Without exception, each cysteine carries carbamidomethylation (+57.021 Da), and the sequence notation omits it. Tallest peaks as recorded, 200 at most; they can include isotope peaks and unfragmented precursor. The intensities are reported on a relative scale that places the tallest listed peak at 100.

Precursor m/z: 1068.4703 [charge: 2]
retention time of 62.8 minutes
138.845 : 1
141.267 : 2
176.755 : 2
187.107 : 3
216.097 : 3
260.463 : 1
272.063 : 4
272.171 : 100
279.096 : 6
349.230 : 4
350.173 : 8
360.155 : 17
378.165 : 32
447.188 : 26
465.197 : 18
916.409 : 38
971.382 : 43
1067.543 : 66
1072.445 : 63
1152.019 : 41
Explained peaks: 187.107 -> SV internal, 216.097 -> SQ internal, 272.171 -> y2, 279.096 -> b2, 350.173 -> a3, 360.155 -> b3-18, 378.165 -> b3, 447.188 -> b4-18, 465.197 -> b4, 1072.445 -> y9
Proposed peptide: [Formyl]-YSVSQIGTAETGFYCGDPR
Estimated probability: 40%
Precursor neutral mass: 2134.926 Da

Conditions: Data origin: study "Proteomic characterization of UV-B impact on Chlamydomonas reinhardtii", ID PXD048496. Material from Chlamydomonas reinhardtii was analysed. The sample: material: cells, membrane-enriched pellet; treatment: UV-B; time: 16 h; medium: High Salt Medium. Proteins were subjected to digestion with trypsin. Mass spectrometer: Q Exactive HF.